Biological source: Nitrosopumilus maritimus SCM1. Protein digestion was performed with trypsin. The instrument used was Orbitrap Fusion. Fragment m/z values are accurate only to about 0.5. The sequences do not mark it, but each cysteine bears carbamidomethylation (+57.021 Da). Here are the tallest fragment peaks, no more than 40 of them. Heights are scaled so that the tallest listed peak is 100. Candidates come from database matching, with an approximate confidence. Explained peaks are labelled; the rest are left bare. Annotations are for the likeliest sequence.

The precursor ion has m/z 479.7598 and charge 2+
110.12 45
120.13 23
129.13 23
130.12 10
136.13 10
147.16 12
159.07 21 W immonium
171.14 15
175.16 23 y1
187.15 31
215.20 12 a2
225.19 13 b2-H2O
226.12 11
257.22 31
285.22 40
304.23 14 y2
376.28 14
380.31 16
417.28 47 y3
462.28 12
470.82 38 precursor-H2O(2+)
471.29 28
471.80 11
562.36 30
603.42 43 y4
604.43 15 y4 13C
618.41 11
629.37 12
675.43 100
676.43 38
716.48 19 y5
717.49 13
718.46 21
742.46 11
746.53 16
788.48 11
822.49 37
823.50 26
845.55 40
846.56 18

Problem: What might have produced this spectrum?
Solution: QNLWLER 99%

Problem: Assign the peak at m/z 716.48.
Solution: That's y5 at m/z 716.48, in other words the last 5 residues (LWLER), charge 1+.

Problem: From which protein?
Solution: Metallophosphoesterase (Nmar_1378, A9A2N5), residues 119 to 125.

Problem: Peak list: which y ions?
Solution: y1, y2, y3, y4 and y5.